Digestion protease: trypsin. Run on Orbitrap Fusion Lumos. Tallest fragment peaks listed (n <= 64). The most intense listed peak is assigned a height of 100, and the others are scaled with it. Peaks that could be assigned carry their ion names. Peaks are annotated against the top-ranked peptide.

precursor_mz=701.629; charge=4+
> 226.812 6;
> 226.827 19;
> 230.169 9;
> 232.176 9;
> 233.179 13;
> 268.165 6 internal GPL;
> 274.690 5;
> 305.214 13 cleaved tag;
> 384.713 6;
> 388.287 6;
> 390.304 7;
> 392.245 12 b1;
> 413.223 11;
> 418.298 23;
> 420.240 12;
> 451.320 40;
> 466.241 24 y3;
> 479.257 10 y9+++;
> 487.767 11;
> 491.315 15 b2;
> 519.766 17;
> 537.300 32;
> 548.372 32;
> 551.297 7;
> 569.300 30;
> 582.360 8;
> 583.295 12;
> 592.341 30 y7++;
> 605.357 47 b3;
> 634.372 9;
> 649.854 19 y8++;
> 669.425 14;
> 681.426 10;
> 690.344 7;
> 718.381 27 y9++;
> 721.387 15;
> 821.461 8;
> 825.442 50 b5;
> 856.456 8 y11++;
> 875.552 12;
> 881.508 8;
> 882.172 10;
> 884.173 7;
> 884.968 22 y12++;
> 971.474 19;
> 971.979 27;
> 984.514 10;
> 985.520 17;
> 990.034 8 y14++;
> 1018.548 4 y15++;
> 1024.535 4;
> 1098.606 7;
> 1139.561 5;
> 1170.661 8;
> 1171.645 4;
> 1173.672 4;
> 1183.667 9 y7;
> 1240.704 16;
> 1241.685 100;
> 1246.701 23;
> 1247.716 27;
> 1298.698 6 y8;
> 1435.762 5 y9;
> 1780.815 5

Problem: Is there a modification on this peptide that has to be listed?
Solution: Yes, the following: a TMTpro tag on the N-terminus, deamidation on N12 and a TMTpro tag on K14.

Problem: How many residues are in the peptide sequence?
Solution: 19 residues in total.

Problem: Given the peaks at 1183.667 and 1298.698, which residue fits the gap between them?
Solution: The gap amounts to 115.031; the matching residue is asparagine (N) with deamidation at residue mass 115.027.

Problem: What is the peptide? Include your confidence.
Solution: [TMTpro]-SVNYGPLGYIHN[Deamidated]GK[TMTpro]IDYQR
Conf.: confident

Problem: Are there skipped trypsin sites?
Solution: Cleavage did not occur after K14; the total is 1.

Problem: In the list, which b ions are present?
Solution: b1, b2, b3 and b5.

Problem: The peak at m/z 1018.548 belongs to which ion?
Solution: The signal at m/z 1018.548 corresponds to y15++, namely the last 15 residues (GPLGYIHNGKIDYQR), charge 2+.

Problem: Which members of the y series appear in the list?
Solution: y3, y7, y8, y9, y11, y12, y14 and y15.